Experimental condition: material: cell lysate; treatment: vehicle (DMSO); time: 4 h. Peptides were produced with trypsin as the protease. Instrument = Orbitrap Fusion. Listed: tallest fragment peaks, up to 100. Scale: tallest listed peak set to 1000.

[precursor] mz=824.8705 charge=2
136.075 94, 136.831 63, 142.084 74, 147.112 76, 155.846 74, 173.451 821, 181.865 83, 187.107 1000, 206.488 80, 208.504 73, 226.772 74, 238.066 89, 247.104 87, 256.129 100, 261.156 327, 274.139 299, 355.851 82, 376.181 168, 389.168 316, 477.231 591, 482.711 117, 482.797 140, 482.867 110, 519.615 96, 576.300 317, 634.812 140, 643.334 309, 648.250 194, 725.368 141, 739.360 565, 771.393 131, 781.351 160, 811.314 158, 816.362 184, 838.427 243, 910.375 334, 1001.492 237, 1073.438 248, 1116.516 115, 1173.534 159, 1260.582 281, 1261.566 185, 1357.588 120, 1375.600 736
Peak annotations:
* 1375.600 = y12
* 477.231 = y4
* 739.360 = y6
* 910.375 = b8
* 261.156 = y2
* 576.300 = y5
* 389.168 = b3
* 274.139 = b2
* 1260.582 = y11
* 1073.438 = b9
* 838.427 = y7
* 1001.492 = y8
* 648.250 = b6
* 816.362 = precursor-17^2
* 376.181 = y3
* 781.351 = y13^2
* 811.314 = b7
* 1357.588 = y12-18
* 1116.516 = y9
* 256.129 = b2-18
* 136.075 = Y immonium
* 147.112 = y1
Interpretation: SK[Carboxymethyl]DGSDYVYVTDNK (75%)
Precursor neutral mass: 1647.726 Da